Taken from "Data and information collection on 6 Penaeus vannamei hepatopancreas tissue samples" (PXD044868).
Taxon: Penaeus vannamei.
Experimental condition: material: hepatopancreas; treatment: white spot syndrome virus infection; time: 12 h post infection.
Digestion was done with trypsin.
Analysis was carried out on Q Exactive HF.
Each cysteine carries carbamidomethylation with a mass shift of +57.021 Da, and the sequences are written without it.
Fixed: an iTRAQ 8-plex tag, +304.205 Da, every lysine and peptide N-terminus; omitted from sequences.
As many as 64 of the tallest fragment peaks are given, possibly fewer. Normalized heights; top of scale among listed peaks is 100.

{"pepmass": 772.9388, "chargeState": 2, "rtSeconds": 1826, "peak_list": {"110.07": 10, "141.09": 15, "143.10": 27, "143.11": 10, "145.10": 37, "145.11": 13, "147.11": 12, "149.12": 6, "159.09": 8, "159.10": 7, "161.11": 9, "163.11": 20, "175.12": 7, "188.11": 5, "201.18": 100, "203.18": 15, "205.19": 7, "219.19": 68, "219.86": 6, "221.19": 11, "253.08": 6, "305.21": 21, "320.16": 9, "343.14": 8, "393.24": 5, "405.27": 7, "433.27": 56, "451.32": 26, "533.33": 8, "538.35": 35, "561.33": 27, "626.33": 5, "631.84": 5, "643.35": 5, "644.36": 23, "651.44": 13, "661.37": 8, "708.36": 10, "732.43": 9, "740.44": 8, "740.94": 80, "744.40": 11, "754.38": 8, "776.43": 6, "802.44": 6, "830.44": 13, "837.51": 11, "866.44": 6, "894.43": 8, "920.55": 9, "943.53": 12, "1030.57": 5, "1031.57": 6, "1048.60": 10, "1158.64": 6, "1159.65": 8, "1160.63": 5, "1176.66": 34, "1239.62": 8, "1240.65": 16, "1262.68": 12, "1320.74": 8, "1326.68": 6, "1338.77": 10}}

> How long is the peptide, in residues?
7 residues long.

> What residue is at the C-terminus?
Lysine (K)

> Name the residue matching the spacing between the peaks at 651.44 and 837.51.
That is a gap of 186.07, so it matches tryptophan (W) (residue mass 186.08).

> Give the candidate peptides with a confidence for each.
- QQM[Oxidation]WISK | 0.99

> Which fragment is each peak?
| m/z | ion |
|---|---|
| 451.32 | y1 |
| 538.35 | y2 |
| 651.44 | y3 |
| 837.51 | y4 |
| 433.27 | b1 |
| 561.33 | b2 |
| 708.36 | b3 |
| 894.43 | b4 |
| 920.55 | y5-CH4SO |
| 1048.60 | y6-CH4SO |
| 644.36 | b3-CH4SO |
| 830.44 | b4-CH4SO |
| 943.53 | b5-CH4SO |
| 405.27 | a1 |
| 533.33 | a2 |
| 740.94 | precursor-CH4SO 2+ |
| 159.09 | Imm-W |
| 305.21 | cleaved tag |

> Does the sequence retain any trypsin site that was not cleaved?
No.